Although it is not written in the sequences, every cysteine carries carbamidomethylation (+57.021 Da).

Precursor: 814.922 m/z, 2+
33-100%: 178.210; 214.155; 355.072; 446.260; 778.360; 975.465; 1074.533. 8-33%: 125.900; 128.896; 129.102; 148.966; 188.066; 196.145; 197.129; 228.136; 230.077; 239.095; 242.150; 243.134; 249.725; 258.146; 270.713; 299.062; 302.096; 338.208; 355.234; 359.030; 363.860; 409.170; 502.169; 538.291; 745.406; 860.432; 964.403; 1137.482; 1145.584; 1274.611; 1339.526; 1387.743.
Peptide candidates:
- QLLEAVN[Deamidated]DAIDGLEK 0.99
Calculated mass: 1627.8305 Da; Explained intensity: 52%; Source protein: Uncharacterized protein LOC113508955 (LOC113508955, A0A7E5X420); Organism: Trichoplusia ni; Observed mass: 1627.829 Da; Residues whose order the peaks leave open: Q1-L2, E4-A5, A9-D11, G12-K15
Peak annotations:
mz,ion
129.10,y1-H2O
214.16,a2
242.15,b2
243.13,int(LE)
258.15,y2-H2O
302.10,int(N[Deamidated]DA)
338.21,b3-NH3
355.23,b3
446.26,y4
538.29,b5-NH3
745.41,y7
860.43,y8
975.47,y9
1074.53,y10
1274.61,y12

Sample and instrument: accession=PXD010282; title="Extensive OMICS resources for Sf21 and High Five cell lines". Species listed for the study: Spodoptera frugiperda and Trichoplusia ni. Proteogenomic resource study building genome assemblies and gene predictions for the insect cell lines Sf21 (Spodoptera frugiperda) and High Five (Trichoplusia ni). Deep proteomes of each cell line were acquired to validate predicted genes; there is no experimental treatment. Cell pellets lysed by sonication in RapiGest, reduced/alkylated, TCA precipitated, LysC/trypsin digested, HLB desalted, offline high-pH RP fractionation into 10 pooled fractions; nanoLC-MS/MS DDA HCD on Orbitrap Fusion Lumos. Conditions of this sample: strain: High Five; material: cells; extract: tryptic peptides, high pH reversed-phase prefractionated; method: MaxQuant Andromeda peak list, HCD FTMS. The protease used was trypsin. The software merged each recognised isotope cluster into one peak at charge 1.